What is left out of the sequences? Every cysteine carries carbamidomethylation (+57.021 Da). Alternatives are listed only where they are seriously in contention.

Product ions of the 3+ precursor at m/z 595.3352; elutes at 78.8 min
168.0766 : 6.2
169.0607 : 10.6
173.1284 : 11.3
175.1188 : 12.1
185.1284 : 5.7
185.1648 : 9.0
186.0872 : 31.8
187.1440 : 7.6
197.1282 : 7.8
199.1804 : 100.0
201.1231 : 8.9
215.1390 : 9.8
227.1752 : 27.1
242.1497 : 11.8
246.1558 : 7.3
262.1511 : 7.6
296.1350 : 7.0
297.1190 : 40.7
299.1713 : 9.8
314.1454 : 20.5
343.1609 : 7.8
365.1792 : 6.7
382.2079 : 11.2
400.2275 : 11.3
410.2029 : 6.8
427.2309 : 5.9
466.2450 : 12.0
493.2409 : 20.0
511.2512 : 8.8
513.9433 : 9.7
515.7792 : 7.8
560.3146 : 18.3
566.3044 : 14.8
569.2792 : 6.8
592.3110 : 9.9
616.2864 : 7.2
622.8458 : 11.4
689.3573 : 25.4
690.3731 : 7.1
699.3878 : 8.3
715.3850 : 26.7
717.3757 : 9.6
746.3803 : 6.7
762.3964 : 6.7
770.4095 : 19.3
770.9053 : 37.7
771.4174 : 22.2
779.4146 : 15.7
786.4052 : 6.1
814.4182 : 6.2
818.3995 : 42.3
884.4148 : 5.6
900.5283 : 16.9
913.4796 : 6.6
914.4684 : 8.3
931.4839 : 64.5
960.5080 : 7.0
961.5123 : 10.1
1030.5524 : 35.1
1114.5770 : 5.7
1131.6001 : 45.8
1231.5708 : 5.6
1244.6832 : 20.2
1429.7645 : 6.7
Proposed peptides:
1. LLQGQLTVLEEQREK, probability 0.99
Matched intensity: 66% | Source protein: Uncharacterized protein (SPO3325, Q5LN87) | Organism: Ruegeria pomeroyi
Marked peaks: 560.3146 y4, 689.3573 y5, 818.3995 y6, 931.4839 y7, 466.2450 y7++, 1030.5524 y8, 515.7792 y8++, 1131.6001 y9, 566.3044 y9++, 1244.6832 y10, 622.8458 y10++, 1429.7645 y12, 715.3850 y12++, 779.4146 y13++, 227.1752 b2, 913.4796 y7-H2O, 1114.5770 y9-NH3, 770.4095 y13-H2O++, 770.9053 y13-NH3++, 199.1804 a2, 173.1284 internal TV-CO, 186.0872 internal QG, 187.1440 internal LT-CO, 197.1282 internal LT-H2O, 201.1231 internal TV, 215.1390 internal LT, 242.1497 internal LQ, 299.1713 internal LQG, 314.1454 internal QGQ, 427.2309 internal LQGQ

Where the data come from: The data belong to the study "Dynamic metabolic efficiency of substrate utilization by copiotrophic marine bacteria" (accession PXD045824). Species listed for the study: Alteromonas macleodii and Ruegeria pomeroyi DSS-3. Conditions of this sample: strain: DSS-3; material: cells; medium: glucose + acetate. Proteolytic enzyme: trypsin. Measurements were performed with Orbitrap Fusion as the instrument.